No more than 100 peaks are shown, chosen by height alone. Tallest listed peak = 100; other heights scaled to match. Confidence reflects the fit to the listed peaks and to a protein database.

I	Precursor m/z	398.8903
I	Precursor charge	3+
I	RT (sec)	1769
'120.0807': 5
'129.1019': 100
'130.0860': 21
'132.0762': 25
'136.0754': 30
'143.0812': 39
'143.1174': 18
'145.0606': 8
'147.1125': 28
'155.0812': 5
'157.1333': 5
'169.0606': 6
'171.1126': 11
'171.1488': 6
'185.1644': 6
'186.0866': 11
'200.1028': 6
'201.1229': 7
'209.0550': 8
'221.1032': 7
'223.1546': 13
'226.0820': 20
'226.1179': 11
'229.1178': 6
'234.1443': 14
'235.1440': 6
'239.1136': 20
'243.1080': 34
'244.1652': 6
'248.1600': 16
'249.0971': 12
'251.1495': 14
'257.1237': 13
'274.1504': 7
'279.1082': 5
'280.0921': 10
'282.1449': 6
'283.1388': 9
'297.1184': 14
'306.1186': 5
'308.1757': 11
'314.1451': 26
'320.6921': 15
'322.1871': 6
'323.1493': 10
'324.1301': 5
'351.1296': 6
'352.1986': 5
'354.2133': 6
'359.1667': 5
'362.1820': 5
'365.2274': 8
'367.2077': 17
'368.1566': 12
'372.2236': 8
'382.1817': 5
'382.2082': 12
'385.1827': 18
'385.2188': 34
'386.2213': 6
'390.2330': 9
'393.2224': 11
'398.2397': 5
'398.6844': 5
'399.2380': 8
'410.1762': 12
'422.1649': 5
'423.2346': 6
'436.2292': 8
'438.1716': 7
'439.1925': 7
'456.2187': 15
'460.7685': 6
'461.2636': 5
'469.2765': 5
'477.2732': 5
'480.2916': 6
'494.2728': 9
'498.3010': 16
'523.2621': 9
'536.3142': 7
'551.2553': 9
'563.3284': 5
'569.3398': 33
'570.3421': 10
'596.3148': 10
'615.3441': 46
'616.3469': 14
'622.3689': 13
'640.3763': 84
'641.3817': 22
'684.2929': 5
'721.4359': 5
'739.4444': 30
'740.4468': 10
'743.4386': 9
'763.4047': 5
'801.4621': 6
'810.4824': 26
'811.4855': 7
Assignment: AANQAVAALHTK [99%]
Mods: none
Molecular formula: C51H87N17O16
Error: -2.2 ppm
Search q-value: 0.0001
Assigned peaks:
m/z 147.11: y1 +K
m/z 248.16: y2 +T
m/z 385.22: y3 +H
m/z 498.30: y4 +L
m/z 569.34: y5 +A
m/z 640.38: y6 +A
m/z 320.69: y6^2
m/z 739.44: y7 +V
m/z 810.48: y8 +A
m/z 143.08: b2 +AA
m/z 257.12: b3 +N
m/z 385.18: b4 +Q
m/z 456.22: b5 +A
m/z 129.10: y1-H2O
m/z 130.09: y1-NH3
m/z 367.21: y3-H2O
m/z 480.29: y4-H2O
m/z 622.37: y6-H2O
m/z 721.44: y7-H2O
m/z 460.77: y9-H2O^2
m/z 461.26: y9-NH3^2
m/z 239.11: b3-H2O
m/z 368.16: b4-NH3
m/z 439.19: b5-NH3
m/z 314.15: int. ANQ
m/z 322.19: int. ALH
m/z 352.20: int. LHT
m/z 393.22: int. AALH
m/z 423.23: int. ALHT
m/z 386.22: y3 M+1
m/z 570.34: y5 M+1
m/z 641.38: y6 M+1
m/z 740.45: y7 M+1
m/z 811.49: y8 M+1
Likely interfering peptide: SGQHIVEVKPQGVSK, charge 4, m/z 398.97; its peaks: b2 145.06, y2 234.14, y4 390.23, b4 410.18, b5 523.26, y6 615.34, y7 743.44

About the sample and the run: Sample species: Marchantia polymorpha. Peptides were generated by digestion with trypsin. Acquired on Orbitrap Exploris 480 with HCD.